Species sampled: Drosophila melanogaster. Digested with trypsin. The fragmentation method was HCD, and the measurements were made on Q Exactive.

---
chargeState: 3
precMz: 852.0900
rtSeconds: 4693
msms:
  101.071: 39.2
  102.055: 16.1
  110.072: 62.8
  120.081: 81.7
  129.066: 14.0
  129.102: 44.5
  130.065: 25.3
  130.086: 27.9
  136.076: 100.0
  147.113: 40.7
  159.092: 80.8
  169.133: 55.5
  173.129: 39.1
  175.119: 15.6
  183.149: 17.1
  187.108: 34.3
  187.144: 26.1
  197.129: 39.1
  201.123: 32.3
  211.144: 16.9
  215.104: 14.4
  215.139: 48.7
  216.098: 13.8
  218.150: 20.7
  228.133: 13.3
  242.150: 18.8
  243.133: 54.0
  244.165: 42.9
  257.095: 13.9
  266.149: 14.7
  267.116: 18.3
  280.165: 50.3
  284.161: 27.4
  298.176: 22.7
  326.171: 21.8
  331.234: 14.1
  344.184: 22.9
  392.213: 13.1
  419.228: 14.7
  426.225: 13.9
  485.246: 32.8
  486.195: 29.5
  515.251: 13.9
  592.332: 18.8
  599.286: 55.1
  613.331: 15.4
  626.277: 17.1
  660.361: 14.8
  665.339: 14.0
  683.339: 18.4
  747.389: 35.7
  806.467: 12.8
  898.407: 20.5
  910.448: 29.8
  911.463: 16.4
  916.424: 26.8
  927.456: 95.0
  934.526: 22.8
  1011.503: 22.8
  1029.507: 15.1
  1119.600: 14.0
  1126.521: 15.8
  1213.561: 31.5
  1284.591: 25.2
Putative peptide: LETLEDTNLQLASDTYSAEELAK
ID confidence: 90%
Competing matches: nothing close
Chemical formula: C109H176N26O44
Theoretical neutral mass: 2553.2334 Da
Mass error: +5.8 ppm
Backbone bonds with an ion: 15 of 22
Residues the ladder does not order: L1-E2, L4-D6, T7-N8, Q10-L11, A18-E20
Peak assignments:
- y1, 147.113
- y2, 218.150
- y3, 331.234
- y6, 660.361
- y7, 747.389
- y8, 910.448
- y9, 1011.503
- y10, 1126.521
- y11, 1213.561
- y12, 1284.591
- y17^2+, 927.456
- b2, 243.133
- b3, 344.184
- b8, 916.424
- b9, 1029.507
- y1-18, 129.102
- y1-17, 130.086
- y2-17, 201.123
- b3-18, 326.171
- b8-18, 898.407
- a2, 215.139
- imm Q, 101.071
- imm E, 102.055
- imm Y, 136.076